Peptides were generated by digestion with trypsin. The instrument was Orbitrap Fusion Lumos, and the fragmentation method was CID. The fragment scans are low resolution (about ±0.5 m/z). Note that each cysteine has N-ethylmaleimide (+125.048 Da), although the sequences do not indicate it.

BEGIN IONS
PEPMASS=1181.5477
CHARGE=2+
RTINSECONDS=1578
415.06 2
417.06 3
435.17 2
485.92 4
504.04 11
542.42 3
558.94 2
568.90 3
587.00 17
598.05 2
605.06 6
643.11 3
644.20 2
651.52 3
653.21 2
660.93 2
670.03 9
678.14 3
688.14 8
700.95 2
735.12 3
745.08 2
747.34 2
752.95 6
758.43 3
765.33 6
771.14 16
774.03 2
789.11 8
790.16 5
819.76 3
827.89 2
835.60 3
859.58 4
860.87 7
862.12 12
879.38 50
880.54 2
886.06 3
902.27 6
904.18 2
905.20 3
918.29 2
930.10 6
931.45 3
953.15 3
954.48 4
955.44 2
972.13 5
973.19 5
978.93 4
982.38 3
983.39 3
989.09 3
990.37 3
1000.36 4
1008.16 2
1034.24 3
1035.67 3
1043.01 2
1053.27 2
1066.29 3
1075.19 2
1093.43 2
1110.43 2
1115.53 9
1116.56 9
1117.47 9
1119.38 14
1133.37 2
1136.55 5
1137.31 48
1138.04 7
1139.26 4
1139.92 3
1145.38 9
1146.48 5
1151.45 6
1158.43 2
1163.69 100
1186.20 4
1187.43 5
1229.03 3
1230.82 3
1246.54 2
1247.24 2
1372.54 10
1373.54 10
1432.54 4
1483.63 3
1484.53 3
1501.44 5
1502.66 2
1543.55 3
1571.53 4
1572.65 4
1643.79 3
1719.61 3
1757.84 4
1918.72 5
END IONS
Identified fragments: [(879.38, "y18++"), (587.00, "b5-H2O"), (1373.54, "y14"), (1116.56, "y11"), (605.06, "b5"), (1187.43, "y12"), (1918.72, "b19"), (1501.44, "y15"), (1432.54, "b14"), (1483.63, "y15-H2O"), (758.43, "y7"), (1719.61, "b17"), (643.11, "y6"), (1246.54, "b12"), (1158.43, "b11-NH3")]
Ranked matches: {"LYEQANAAQGEAGQ[Deamidated]ATDAQEAPK": "60%", "LYEQANAAQ[Deamidated]GEAGQATDAQEAPK": "30%", "LYEQANAAQGEAGQATDAQ[Deamidated]EAPK": "5%"}
Measured neutral mass: 2361.081 Da